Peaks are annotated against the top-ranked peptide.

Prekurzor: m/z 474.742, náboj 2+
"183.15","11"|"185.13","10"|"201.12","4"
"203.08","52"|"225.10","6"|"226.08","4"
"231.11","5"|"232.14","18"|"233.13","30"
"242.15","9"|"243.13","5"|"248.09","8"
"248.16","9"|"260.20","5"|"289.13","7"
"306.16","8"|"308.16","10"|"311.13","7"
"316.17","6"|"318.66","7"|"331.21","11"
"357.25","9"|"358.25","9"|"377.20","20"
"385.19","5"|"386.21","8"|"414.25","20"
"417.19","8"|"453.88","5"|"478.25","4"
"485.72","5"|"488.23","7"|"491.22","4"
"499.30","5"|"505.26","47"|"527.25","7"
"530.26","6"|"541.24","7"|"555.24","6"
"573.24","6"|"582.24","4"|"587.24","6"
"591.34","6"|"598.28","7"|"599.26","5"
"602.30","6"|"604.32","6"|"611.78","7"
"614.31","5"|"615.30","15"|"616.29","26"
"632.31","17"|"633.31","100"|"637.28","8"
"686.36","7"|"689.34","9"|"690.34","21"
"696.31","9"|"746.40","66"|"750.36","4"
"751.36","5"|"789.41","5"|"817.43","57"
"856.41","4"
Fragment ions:
- 306.16: y2
- 377.20: y3
- 505.26: y4
- 633.31: y5
- 746.40: y6
- 817.43: y7
- 203.08: b2
- 316.17: b3
- 289.13: y2-NH3
- 488.23: y4-NH3
- 616.29: y5-NH3
- 185.13: int AI
- 242.15: int IQ
Candidates, best first:
* MAIQQAMR: 99%
Chemical formula: C38H69N13O11S2; Calculated monoisotopic mass: 947.4681 Da; Bond coverage: 6 of 7; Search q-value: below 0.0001; Precursor neutral mass: 947.469 Da; Residues whose order the peaks leave open: M7-R8

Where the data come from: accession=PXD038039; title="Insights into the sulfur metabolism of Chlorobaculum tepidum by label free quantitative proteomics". The biological source of the sample is Chlorobaculum tepidum TLS. The sample: material: whole cell lysate; time: 20 hours post incubation. Proteolysis: trypsin. For these spectra the fragmentation method was HCD.